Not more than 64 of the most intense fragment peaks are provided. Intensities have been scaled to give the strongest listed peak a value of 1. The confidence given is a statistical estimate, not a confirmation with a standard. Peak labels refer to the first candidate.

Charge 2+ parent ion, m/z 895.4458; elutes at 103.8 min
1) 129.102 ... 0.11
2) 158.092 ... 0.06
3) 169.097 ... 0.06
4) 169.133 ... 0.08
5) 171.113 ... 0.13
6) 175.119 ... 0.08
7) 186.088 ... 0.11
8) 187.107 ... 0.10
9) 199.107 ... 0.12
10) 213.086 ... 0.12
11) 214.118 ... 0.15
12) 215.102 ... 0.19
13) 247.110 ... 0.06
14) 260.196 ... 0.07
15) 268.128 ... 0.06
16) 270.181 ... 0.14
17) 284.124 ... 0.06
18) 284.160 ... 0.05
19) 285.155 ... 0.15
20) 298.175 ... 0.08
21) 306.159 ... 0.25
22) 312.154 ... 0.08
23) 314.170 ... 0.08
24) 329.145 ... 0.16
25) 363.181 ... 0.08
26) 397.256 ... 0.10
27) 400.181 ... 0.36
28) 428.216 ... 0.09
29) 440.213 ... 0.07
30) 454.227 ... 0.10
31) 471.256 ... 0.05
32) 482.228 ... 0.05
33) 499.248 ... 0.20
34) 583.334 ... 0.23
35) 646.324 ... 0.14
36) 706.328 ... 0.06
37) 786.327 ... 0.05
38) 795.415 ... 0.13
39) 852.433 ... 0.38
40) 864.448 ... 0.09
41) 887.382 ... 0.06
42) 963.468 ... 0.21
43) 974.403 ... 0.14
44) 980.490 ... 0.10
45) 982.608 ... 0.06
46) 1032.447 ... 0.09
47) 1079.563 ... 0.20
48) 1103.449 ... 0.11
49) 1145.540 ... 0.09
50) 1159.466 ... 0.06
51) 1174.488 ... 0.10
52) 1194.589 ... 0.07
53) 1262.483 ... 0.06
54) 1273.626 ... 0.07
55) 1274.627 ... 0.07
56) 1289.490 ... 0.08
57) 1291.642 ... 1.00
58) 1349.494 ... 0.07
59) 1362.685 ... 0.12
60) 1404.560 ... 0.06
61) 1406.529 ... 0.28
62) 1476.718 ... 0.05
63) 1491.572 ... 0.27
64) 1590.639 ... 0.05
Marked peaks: 260.196 -> y_2+ | 397.256 -> y_3+ | 583.334 -> y_4+ | 795.415 -> y_6+ | 852.433 -> y_7+ | 980.490 -> y_8+ | 1079.563 -> y_9+ | 1194.589 -> y_10+ | 1291.642 -> y_11+ | 646.324 -> y_11++ | 1362.685 -> y_12+ | 1476.718 -> y_13+ | 215.102 -> b_2+ | 314.170 -> b_3+ | 428.216 -> b_4+ | 499.248 -> b_5+ | 129.102 -> y_1-H2O+ | 963.468 -> y_8-NH3+ | 1273.626 -> y_11-H2O+ | 1274.627 -> y_11-NH3+ | 482.228 -> b_5-NH3+ | 187.107 -> a_2+ | 471.256 -> a_5+ | 158.092 -> internal NA-CO | 169.097 -> internal AP | 186.088 -> internal NA | 213.086 -> internal PD | 214.118 -> internal VN | 284.124 -> internal APD | 285.155 -> internal VNA | 312.154 -> internal PDV | 329.145 -> internal DVN | 400.181 -> internal DVNA | 440.213 -> internal PDVQ
Match: VDVNAPDVQGPDWHLK, high, 99%
Modified residues: none; Calculated mass: 1788.8795 Da; Share of listed intensity explained: 63%; Cleavages seen: 12 of 15; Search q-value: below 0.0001

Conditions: Species listed for the study: Macaca mulatta and Rattus norvegicus. Recorded for this sample: material: dorsolateral prefrontal cortex; time: 25.3 years of age; age group: aged; extract: heat-stable fraction, total lysate (unenriched). Digestion was done with trypsin. Acquired on Q Exactive.